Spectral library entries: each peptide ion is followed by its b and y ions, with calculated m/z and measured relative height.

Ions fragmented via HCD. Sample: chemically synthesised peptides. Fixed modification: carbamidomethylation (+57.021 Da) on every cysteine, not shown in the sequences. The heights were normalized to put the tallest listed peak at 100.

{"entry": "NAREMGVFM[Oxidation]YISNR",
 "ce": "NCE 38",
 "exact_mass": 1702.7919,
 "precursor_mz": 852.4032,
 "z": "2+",
 "mz": [175.12, 186.09, 289.16, 342.19, 376.19, 471.23, 489.28, 602.27, 652.34, 659.29, 758.36, 799.38, 905.43, 1052.47],
 "rel": [100, 24, 19, 42, 39, 18, 18, 6, 24, 15, 49, 20, 39, 6],
 "ion": ["y1", "b2", "y2", "b3", "y3", "b4", "y4", "b5", "y5", "b6", "b7", "y6", "b8", "b9"]}

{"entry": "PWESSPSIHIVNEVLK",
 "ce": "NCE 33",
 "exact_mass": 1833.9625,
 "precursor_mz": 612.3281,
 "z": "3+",
 "mz": [147.11, 260.20, 284.14, 359.27, 413.18, 476.28, 500.21, 511.24, 567.78, 602.35, 624.87, 668.39, 674.34, 701.42, 711.90, 738.86, 776.42, 788.39, 814.50, 869.46, 884.41, 951.56, 1248.73],
 "rel": [91, 53, 100, 10, 33, 55, 9, 53, 23, 17, 50, 24, 8, 45, 41, 26, 95, 15, 32, 49, 12, 28, 13],
 "ion": ["y1", "y2", "b2", "y3", "b3", "y8++", "b4", "b9++", "b10++", "y5", "y11++", "y12++", "b12++", "y6", "y13++", "b13++", "y14++", "b14++", "y7", "y15++", "b8", "y8", "y11"]}

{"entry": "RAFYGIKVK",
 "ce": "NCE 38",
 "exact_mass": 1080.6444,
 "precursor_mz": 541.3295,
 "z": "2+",
 "mz": [147.11, 228.15, 246.18, 298.15, 374.28, 375.21, 468.28, 538.28, 595.30, 708.38, 836.48, 925.55, 935.55],
 "rel": [60, 2, 37, 1, 7, 6, 24, 9, 84, 100, 83, 1, 7],
 "ion": ["y1", "b2", "y2", "b5++", "y3", "b3", "b8++", "b4", "b5", "b6", "b7", "y8", "b8"]}